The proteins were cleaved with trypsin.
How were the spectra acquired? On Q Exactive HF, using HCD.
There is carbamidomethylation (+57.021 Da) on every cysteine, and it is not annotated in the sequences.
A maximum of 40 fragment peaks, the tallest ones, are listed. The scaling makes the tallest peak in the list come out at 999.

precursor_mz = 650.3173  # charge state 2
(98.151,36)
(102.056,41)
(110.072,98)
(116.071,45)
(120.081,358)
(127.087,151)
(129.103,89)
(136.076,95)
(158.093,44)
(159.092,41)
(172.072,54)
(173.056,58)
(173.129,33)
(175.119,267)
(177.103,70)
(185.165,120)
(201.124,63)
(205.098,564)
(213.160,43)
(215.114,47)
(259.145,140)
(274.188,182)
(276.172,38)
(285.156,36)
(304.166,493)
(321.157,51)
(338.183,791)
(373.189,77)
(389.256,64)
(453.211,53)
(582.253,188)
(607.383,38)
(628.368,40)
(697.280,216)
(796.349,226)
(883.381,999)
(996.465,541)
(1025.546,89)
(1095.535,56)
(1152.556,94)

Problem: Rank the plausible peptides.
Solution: {"FGVISVDEDYR": "99%"}

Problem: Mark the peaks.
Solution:
  175.119 y1+ +R
  338.183 y2+ +Y
  453.211 y3+ +D
  582.253 y4+ +E
  697.280 y5+ +D
  796.349 y6+ +V
  883.381 y7+ +S
  996.465 y8+ +I
  1095.535 y9+ +V
  1152.556 y10+ +G
  205.098 b2+ +FG
  304.166 b3+ +V
  158.093 y1-NH3+
  321.157 y2-NH3+
  177.103 a2+
  276.172 a3+
  173.129 int IS-CO
  185.165 int VI-CO
  201.124 int IS
  213.160 int VI
  102.056 immonium E
  120.081 immonium F
  136.076 immonium Y

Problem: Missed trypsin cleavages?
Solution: No missed sites.

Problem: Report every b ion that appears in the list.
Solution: b2 and b3.